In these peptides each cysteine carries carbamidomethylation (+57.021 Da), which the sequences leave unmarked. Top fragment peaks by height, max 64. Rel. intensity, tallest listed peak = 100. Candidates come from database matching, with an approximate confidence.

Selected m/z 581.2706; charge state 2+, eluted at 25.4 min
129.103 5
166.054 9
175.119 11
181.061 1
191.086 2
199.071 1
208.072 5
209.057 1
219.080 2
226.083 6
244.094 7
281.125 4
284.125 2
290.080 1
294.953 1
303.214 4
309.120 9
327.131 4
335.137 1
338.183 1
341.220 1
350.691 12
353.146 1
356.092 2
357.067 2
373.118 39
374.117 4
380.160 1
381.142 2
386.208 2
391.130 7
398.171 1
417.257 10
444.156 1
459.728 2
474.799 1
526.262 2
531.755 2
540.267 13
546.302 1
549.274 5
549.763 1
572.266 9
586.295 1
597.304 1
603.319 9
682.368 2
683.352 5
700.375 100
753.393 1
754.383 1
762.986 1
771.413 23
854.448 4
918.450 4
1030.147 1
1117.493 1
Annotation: y6 700.375; b3-H2O 373.118; y7 771.413; y6²⁺ 350.691; y1 175.119; y3 417.257; precursor-H2O²⁺ 572.266; y5 603.319; b3 391.130; b2 244.094; b2-H2O 226.083; y6-NH3 683.352; precursor-CH4SO²⁺ 549.274; y8-CH4SO 854.448; b3-CH4SO 327.131; y2 303.214; y8 918.450; internal-M(ox)A-CO 191.086; y6-H2O 682.368; internal-PGENK 526.262; internal-M(ox)A 219.080; internal-PGE 284.125; y8²⁺ 459.728; y7²⁺ 386.208; y7-NH3 754.383; b4-CH4SO 398.171; y5-NH3 586.295; b4-H2O 444.156; y4 546.302
Suggested sequence: ENM(ox)APGENKR
Estimated confidence: 0.99
Mods: oxidation on M3; Precursor error: +1.9 ppm; Bond coverage: 8 of 9; Protein match: 26S proteasome non-ATPase regulatory subunit 2 (PSMD2, Q13200); Species: Homo sapiens; Order not fixed by the main ion series: E1-N2

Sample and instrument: Organism(s): Homo sapiens. Fragmented using HCD.